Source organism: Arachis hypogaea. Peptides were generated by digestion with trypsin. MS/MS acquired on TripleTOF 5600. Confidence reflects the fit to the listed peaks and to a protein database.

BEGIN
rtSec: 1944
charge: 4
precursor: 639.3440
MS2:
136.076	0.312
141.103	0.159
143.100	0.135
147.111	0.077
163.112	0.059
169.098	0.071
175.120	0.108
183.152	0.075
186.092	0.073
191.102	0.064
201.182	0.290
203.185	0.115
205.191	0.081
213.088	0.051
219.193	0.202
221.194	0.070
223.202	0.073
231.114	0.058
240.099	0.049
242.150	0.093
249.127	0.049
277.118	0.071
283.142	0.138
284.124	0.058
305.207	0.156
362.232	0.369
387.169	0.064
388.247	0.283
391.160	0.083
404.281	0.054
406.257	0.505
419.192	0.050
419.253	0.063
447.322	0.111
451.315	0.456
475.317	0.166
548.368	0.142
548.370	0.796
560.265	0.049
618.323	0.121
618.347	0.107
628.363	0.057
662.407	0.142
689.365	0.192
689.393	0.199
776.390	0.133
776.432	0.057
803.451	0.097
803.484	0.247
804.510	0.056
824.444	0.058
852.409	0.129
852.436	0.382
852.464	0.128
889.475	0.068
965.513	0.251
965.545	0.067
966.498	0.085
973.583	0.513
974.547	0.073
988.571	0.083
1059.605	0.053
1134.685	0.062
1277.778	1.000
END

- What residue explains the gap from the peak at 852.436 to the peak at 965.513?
  The distance between the peaks is 113.077, which fits the residue mass of leucine or isoleucine (L/I), 113.084.

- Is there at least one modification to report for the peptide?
  Yes; an iTRAQ 8-plex tag on the N-terminus, deamidation on N3 and an iTRAQ 8-plex tag on K17.

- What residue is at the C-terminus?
  Lysine, symbol K.

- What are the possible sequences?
  [+304.2054]-TPN[+0.9840]AYILQQFENPANPK[+304.2054] - probable, 95%

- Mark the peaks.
  immonium Y (136.076), PN[+0.9840]A internal (284.124), FEN internal (391.160), b1 (406.257), y1 (451.315), a2 (475.317), y2 (548.370), PN[+0.9840]AYI internal (560.265), b3 (618.347), y3 (662.407), b4 (689.365), a5 (824.444), b5 (852.436), b6 (965.513)

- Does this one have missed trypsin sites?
  Zero missed sites.

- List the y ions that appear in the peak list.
  y1, y2 and y3.

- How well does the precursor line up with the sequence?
  The deviation from the calculated m/z of 639.3495 is -8.6 ppm.

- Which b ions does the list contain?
  b1, b3, b4, b5 and b6.